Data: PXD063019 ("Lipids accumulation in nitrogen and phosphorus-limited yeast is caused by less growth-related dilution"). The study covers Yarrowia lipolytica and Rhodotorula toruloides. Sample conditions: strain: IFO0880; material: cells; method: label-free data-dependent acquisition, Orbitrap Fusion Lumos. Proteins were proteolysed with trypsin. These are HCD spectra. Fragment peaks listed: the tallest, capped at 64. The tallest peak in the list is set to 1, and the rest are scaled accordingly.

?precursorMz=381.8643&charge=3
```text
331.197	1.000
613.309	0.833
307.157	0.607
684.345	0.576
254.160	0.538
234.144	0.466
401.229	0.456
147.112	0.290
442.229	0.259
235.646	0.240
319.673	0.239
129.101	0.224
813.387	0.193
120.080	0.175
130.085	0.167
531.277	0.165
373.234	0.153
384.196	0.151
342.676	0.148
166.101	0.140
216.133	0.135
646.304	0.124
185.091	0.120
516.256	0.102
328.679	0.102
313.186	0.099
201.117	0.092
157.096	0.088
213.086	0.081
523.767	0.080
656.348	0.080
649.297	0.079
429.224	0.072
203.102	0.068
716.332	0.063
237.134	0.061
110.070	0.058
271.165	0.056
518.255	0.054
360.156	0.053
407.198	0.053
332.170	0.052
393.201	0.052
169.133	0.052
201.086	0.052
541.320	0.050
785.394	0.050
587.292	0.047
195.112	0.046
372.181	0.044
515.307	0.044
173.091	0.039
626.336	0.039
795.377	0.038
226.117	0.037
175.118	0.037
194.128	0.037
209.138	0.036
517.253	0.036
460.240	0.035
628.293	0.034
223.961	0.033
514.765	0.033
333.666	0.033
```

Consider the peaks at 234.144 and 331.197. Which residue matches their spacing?
The step is 97.053; proline (P) has residue mass 97.053 and matches it.

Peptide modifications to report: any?
No modifications to list.

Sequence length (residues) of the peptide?
Number of residues: 10.

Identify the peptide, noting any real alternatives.
PRFPDAEPSK - very strong, 99%

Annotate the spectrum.
147.112 (y1), 234.144 (y2), 331.197 (y3), 166.101 (y3(2+)), 460.240 (y4), 531.277 (y5), 646.304 (y6), 372.181 (y7(2+)), 523.767 (y9(2+)), 254.160 (b2), 401.229 (b3), 201.117 (b3(2+)), 613.309 (b5), 307.157 (b5(2+)), 684.345 (b6), 342.676 (b6(2+)), 813.387 (b7), 407.198 (b7(2+)), 129.101 (y1-18), 130.085 (y1-17), 216.133 (y2-18), 313.186 (y3-18), 157.096 (y3-18(2+)), 442.229 (y4-18), 628.293 (y6-18), 514.765 (y9-18(2+)), 237.134 (b2-17), 333.666 (b6-18(2+)), 795.377 (b7-18), 373.234 (a3), 656.348 (a6), 785.394 (a7), 173.091 (int. AE-28), 185.091 (int. PS), 201.086 (int. AE), 213.086 (int. PD), 360.156 (int. FPD), 516.256 (int. RFPD), 120.080 (imm F)

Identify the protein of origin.
BY PROTMAP: gi|472587995|gb|EMS25491.1| mitochondrial ribosomal small-subunit protein Mrp51 [Rhodosporidium toruloides NP11] gi|647401502|emb|CDR47792.1| RHTO0S15e01926g1_1 [Rhodosporidium toruloides] (FGENESH: predicted gene_7.453, A0A0K3CHU2, Rhodotorula toruloides), residues 288 to 297 (not unique: other genes encoding it, 1).

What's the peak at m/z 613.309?
The ion observed at m/z 613.309 is b5. It represents the first 5 residues (PRFPD), charge 1+.